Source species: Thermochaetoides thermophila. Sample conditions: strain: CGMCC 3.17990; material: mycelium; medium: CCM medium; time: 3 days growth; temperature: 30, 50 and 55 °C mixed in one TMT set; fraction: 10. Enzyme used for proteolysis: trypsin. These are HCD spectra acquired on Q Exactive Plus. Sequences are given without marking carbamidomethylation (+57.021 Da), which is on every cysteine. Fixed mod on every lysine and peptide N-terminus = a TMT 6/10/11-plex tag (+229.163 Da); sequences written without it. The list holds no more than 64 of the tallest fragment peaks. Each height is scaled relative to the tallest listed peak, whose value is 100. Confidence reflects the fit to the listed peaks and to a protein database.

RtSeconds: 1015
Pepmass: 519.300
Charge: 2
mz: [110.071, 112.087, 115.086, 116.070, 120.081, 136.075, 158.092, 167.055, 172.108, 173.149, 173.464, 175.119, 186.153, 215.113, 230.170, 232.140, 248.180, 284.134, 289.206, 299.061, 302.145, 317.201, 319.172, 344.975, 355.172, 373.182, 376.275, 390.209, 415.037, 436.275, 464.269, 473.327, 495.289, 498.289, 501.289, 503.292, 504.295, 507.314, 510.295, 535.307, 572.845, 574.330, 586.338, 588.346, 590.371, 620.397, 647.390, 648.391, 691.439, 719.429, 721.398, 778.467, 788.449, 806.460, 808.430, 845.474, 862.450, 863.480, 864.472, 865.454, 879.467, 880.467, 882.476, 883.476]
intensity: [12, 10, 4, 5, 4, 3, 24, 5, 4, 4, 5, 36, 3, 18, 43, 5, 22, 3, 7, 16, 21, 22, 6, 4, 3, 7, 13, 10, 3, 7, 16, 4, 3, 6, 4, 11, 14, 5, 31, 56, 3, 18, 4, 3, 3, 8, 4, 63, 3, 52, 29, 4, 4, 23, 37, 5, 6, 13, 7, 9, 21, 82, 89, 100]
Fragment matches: y1 = 175.119, y2 = 232.140, y3 = 319.172, y4 = 390.209, y5 = 503.292, y6 = 574.330, y7 = 721.398, b1 = 317.201, b2 = 464.269, b3 = 535.307, b4 = 648.391, b5 = 719.429, b6 = 806.460, b7 = 863.480, y1-17 = 158.092, y2-17 = 215.113, y3-17 = 302.145, y4-17 = 373.182, b6-18 = 788.449, b7-18 = 845.474, a1 = 289.206, a2 = 436.275, a3 = 507.314, a4 = 620.397, a6 = 778.467, p-18^2 = 510.295, R-17 immonium = 112.087, F immonium = 120.081, cleaved tag = 230.170
Best hit: SFALASGR 0.99
Molecular formula: C43[13C]4H77N12[15N]O13
Calculated monoisotopic mass: 1036.5868 Da
Explained intensity: 52%
Protein: Ser/thr protein phosphatase family-like protein (CTHT_0008110, G0RZY9)
Taxon: Chaetomium thermophilum
Precursor neutral mass: 1036.585 Da
Order not shown by the fragments: none